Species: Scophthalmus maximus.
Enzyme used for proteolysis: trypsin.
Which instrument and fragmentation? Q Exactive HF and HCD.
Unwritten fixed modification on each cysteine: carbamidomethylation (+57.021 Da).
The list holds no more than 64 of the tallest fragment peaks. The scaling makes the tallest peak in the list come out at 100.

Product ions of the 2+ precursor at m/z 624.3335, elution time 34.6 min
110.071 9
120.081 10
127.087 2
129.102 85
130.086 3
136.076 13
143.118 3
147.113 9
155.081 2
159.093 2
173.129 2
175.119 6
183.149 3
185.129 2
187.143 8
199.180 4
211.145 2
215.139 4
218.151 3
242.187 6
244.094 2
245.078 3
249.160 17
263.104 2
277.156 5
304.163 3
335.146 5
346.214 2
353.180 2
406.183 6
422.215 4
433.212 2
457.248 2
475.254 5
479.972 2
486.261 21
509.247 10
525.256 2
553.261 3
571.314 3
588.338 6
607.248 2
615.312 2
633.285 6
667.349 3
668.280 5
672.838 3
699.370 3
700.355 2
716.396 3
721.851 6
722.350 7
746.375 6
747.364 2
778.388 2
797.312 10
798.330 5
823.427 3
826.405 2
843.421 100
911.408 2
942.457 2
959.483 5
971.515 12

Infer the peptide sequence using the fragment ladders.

Precursor neutral mass is 1246.652 Da (m/z 624.3335, charge state 2+).

y ions, from the C-terminus, starting at water plus a proton (19.018):
y1 175.119: +156.101 = R
y2 304.163: +129.044 = E
y3 433.212: +129.049 = E
y5 633.285: +200.073 = a gap consistent with A + E
y6 746.375: +113.090 = L/I
y7 843.421: +97.046 = P
y8 971.515: +128.094 = K
Remaining mass between the last y ion and MH+: 276.14 = a gap consistent with L/I + Y

These singly charged ions give only part of the sequence: [276.14 Da]KPL[200.073 Da]EER. L = Leu or Ile.

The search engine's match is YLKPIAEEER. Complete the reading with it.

Gap 276.14 -> YL (276.147)
Gap 200.073 -> AE (200.080)
Its calculated mass is 1246.656 Da, and the precursor gives 1246.652.

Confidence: 99%
Peaks accounted for: 843.42 [y7]; 486.26 [y8²⁺]; 249.16 [a2]; 136.08 [immonium Y]; 971.52 [y8]; 242.19 [int(LK)]; 633.29 [y5]; 746.38 [y6]; 175.12 [y1]; 277.16 [b2]; 422.22 [y7²⁺]; 304.16 [y2]; 183.15 [int(PI-CO)]; 211.15 [int(PI)]; 826.41 [y7-NH3]; 185.13 [int(IA)]; 433.21 [y3]